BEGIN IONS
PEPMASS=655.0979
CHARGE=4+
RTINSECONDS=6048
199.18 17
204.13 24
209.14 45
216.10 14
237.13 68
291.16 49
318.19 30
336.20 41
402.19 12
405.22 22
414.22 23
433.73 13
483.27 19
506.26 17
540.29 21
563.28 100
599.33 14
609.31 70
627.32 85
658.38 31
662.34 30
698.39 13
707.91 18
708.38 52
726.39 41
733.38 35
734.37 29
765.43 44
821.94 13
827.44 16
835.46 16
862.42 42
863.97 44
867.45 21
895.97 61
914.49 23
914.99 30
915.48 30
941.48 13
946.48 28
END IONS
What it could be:
1. HVVFGSVTGGM(ox)DVVK(me3)AIEAVGSQSGK, probability 0.85
Mods: oxidation on M11 and trimethylation on K15 | Molecular formula: C114H189N31O37S | Calculated mass: 2616.3581 Da | Precursor error: +1.7 ppm | Share of listed intensity explained: 94% | From protein: Peptidyl-prolyl cis-trans isomerase (PANT1444_LOCUS21811, A0A7S0I674) | Species: Phaeocystis antarctica | Order taken from the database: H1-V2, V14-A16, S22-Q23, G25-K26
Annotated peaks: 563.28 = y6, 627.32 = b6, 609.31 = b6-H2O, 237.13 = b2, 895.97 = y18 2+, 708.38 = b7-H2O, 291.16 = y3, 209.14 = a2, 765.43 = y15 2+, 863.97 = y18-CH4SO 2+, 862.42 = y9, 336.20 = b3, 726.39 = b7, 733.38 = y8, 658.38 = y13 2+, 914.99 = y19-CH4SO 2+ 13C, 318.19 = b3-H2O, 662.34 = y7, 946.48 = y19 2+, 204.13 = y2, 414.22 = b8 2+, 914.49 = y19-CH4SO 2+, 405.22 = b8-H2O 2+, 867.45 = y17 2+, 540.29 = b5, 483.27 = b4, 707.91 = y14 2+, 506.26 = y5, 827.44 = b8, 835.46 = y17-CH4SO 2+, 216.10 = internal SQ, 599.33 = a6, 821.94 = b16 2+, 698.39 = a7, 941.48 = b10, 433.73 = b9-H2O 2+, 402.19 = y4-NH3

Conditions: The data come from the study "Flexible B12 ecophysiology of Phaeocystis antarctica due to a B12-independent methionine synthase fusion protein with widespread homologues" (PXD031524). The origin of the sample is Phaeocystis antarctica. The protease used was trypsin. Measured on Q Exactive.